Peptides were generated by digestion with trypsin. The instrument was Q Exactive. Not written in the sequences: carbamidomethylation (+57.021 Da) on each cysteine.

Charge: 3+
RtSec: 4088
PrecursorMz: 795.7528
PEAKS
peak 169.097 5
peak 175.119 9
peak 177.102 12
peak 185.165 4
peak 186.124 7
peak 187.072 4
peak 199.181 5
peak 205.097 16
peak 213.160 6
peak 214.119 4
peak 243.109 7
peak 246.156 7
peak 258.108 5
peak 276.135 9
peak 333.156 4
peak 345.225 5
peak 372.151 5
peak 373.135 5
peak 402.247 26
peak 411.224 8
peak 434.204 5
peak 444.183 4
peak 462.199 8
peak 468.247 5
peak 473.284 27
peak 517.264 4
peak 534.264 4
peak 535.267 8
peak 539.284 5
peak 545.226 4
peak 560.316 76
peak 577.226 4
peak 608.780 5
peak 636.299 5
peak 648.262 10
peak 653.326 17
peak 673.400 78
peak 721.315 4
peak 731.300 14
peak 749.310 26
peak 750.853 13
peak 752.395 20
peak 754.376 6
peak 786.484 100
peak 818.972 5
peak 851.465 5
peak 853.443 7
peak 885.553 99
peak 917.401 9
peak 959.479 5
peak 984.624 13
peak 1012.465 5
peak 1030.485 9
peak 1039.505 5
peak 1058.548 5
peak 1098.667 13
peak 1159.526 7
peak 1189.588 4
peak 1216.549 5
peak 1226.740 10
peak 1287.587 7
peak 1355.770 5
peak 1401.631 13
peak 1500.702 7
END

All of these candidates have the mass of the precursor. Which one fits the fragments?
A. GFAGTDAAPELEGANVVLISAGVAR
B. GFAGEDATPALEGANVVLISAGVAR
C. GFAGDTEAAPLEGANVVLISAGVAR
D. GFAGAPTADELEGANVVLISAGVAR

Best fit: B

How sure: almost certain, 99%
Fragment matches:
786.484,y8
885.553,y9
673.400,y7
560.316,y6
473.284,y5
402.247,y4
749.310,b8
205.097,b2
731.300,b8-H2O
1401.631,b15
1098.667,y11
984.624,y10
177.102,a2
648.262,b7
1030.485,b11
917.401,b10
276.135,b3
175.119,y1
411.224,internal-PALE
462.199,b5
1159.526,b12
246.156,y2
1500.702,b16
1287.587,b14
186.124,internal-NV-CO
243.109,internal-GAN
213.160,internal-VL
1355.770,y14
373.135,internal-AGED
818.972,y17++
1216.549,b13
345.225,y3
169.097,internal-PA
539.284,internal-PALEGA
372.151,internal-EGAN
258.108,internal-AGE
434.204,a5
468.247,internal-PALEG
214.119,internal-NV
187.072,internal-GE
185.165,internal-VL-CO
577.226,b6
721.315,a8
333.156,b4